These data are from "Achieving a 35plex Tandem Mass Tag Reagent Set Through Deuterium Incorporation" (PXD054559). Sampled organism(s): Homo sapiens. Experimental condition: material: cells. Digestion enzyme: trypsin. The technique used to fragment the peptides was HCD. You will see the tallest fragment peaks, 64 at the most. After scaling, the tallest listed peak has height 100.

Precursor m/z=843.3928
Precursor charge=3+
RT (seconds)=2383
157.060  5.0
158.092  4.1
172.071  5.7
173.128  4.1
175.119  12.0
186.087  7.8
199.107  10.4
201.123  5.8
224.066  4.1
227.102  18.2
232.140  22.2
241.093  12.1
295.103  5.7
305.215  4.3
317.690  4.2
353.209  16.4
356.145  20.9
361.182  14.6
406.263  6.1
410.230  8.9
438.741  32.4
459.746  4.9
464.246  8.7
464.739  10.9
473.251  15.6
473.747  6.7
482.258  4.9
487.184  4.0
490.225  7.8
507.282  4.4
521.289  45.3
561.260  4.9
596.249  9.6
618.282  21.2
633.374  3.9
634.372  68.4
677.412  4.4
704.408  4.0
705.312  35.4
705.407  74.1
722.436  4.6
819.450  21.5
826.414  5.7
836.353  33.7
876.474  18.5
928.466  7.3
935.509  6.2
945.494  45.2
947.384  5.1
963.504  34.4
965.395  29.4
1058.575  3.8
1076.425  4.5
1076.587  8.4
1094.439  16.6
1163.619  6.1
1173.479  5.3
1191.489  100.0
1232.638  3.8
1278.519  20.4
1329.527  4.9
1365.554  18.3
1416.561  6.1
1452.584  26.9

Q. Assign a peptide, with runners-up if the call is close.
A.
1. [+304.2071]-TDLANGSLSSSPEEMSGAEEGR	almost certain

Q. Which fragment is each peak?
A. y11 = 1191.49 | b4 = 705.41 | b3 = 634.37 | b2 = 521.29 | b7-H2O = 945.49 | y7 = 705.31 | b7 = 963.50 | y8 = 836.35 | y9 = 965.40 | y14 = 1452.58 | y2 = 232.14 | b5 = 819.45 | y6 = 618.28 | internal-PEE = 356.15 | y12 = 1278.52 | b6 = 876.47 | y13 = 1365.55 | internal-PE = 227.10 | y10 = 1094.44 | y3 = 361.18 | y1 = 175.12 | internal-PE-CO = 199.11 | y11²⁺ = 596.25 | b8 = 1076.59 | internal-AN = 186.09 | y4 = 490.23 | a7 = 935.51 | b1 = 406.26 | b9 = 1163.62 | internal-SL = 201.12 | internal-NG = 172.07 | y11-H2O = 1173.48 | y9-H2O = 947.38 | y5 = 561.26 | y10-H2O = 1076.43 | a4 = 677.41 | tag ion = 305.22 | internal-SL-CO = 173.13 | y1-NH3 = 158.09 | internal-PEEM = 487.18 | b8-H2O = 1058.58 | b10-H2O = 1232.64

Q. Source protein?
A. DDB1- and CUL4-associated factor 8 (DCAF8, Q5TAQ9), residues 12 to 33.

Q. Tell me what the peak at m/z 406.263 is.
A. It is b1 at m/z 406.263: the first residue (T), charge 1+.

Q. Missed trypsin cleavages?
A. None were missed.